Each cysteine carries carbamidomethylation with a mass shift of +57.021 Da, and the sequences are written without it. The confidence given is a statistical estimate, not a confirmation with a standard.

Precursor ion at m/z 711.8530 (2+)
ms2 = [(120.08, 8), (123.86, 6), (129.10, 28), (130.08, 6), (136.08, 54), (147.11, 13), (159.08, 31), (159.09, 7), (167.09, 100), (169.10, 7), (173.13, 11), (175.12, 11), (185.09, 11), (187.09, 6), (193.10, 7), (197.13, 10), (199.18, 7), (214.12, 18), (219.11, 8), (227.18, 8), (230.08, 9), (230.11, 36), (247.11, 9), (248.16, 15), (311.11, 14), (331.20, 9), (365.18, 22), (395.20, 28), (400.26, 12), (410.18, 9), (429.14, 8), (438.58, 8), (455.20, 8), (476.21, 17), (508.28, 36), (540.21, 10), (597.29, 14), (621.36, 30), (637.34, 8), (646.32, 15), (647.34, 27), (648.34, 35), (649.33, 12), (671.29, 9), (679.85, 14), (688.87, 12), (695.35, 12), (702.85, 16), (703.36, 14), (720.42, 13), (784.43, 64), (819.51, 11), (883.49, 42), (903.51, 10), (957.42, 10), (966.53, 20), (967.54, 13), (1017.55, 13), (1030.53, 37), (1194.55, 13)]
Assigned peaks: y1 = 147.11 | y2 = 248.16 | y3 = 395.20 | y4 = 508.28 | y5 = 621.36 | y6 = 784.43 | y7 = 883.49 | y8 = 1030.53 | b2 = 159.08 | b3 = 230.11 | b5 = 540.21 | y1-H2O = 129.10 | y1-NH3 = 130.08 | y3-CH4SO = 331.20 | y8-CH4SO = 966.53 | b5-CH4SO = 476.21 | prec-CH4SO 2+ = 679.85 | prec-H2O 2+ = 702.85 | immonium Y = 136.08
Rank 1: TGAYM[+15.9949]VYILM[+15.9949]TK, 99%
Formula: C64H103N13O19S2; Monoisotopic mass: 1421.6935 Da; Intensity explained: 47%; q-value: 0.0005; Protein: Very long chain fatty acid elongase 6 (ELOVL6, Q9H5J4); Residues: 81-92

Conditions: Species of origin: Homo sapiens. The proteins had been digested by trypsin. The spectra come from Orbitrap Fusion Lumos, and fragmentation was by HCD.